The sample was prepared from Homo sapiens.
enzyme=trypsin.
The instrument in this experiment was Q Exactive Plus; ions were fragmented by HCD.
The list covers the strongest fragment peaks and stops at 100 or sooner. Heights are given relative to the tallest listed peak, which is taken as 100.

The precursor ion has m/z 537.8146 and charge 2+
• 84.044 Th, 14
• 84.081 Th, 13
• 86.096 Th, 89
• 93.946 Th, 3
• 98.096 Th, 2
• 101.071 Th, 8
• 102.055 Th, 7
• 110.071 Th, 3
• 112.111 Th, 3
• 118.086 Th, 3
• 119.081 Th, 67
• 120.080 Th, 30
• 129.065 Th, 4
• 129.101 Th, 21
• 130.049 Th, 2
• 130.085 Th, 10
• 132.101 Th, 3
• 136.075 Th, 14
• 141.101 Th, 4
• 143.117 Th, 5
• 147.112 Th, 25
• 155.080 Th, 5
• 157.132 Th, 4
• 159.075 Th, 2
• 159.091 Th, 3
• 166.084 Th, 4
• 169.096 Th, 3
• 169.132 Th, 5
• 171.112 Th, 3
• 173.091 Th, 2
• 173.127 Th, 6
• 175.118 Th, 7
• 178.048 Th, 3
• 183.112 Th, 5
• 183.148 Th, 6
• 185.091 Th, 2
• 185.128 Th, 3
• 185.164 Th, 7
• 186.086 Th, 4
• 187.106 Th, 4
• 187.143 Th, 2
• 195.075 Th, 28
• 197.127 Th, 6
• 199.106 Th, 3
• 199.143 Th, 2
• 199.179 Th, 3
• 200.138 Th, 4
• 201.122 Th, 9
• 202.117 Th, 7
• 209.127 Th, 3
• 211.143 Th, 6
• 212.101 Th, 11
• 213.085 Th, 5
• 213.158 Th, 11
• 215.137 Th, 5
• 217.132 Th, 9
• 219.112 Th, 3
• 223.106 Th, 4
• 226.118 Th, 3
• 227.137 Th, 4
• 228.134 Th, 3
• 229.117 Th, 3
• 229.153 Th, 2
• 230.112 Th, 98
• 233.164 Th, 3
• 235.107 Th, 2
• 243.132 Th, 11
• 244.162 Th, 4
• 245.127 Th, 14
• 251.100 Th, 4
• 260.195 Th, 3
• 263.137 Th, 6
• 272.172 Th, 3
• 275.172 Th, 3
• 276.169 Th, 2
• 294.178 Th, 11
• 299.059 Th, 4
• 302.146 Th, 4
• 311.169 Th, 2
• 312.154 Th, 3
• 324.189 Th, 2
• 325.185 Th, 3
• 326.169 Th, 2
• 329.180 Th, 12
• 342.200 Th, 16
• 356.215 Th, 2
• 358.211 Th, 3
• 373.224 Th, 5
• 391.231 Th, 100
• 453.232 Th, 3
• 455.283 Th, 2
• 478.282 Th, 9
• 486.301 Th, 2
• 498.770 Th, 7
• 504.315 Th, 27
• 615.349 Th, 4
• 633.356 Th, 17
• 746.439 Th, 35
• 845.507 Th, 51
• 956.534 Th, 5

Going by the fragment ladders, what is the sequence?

Charge 2+ and m/z 537.8146 put the neutral mass of the precursor at 1073.615 Da.

Beginning at water plus a proton (19.018), read the y ions from the C-terminus:
y1 147.112: +128.094 = K
y2 294.178: +147.066 = F
y3 391.231: +97.053 = P
y4 504.315: +113.084 = L/I
y5 633.356: +129.041 = E
y6 746.439: +113.083 = L/I
y7 845.507: +99.068 = V
Gap from the last y ion to MH+: 229.11 = possibly Q + T

b series, read from the N-terminus, starting from a proton (1.007):
b2 230.112: +229.105 = possibly Q + T
b3 329.180: +99.068 = V

So far the sequence reads <gap 229.105>VLELPFK, with masses in place of the unread parts. L is written for L/I.

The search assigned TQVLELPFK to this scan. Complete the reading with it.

- TQ: calculated 229.106, observed 229.105
The peptide's calculated mass is 1073.612 Da.

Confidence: 99%
Ions assigned:
* 147.112 = y1
* 294.178 = y2
* 391.231 = y3
* 504.315 = y4
* 633.356 = y5
* 746.439 = y6
* 845.507 = y7
* 230.112 = b2
* 329.180 = b3
* 129.101 = y1-H2O
* 130.085 = y1-NH3
* 276.169 = y2-H2O
* 486.301 = y4-H2O
* 615.349 = y5-H2O
* 956.534 = y8-NH3
* 478.282 = y8-H2O++
* 212.101 = b2-H2O
* 213.085 = b2-NH3
* 311.169 = b3-H2O
* 312.154 = b3-NH3
* 202.117 = a2
* 183.148 = LP-CO internal
* 185.164 = VL-CO internal
* 200.138 = QV-CO internal
* 211.143 = LP internal
* 213.158 = VL internal
* 215.137 = LE-CO internal
* 217.132 = PF-CO internal
* 228.134 = QV internal
* 243.132 = LE internal
* 245.127 = PF internal
* 324.189 = VLE-H2O internal
* 342.200 = VLE internal
* 356.215 = LEL internal
* 358.211 = LPF internal
* 455.283 = VLEL internal
* 84.044 = imm(E-H2O)
* 84.081 = imm(K-NH3)
* 86.096 = imm(L/I)
* 101.071 = imm(Q)
* 102.055 = imm(E)
* 120.080 = imm(F)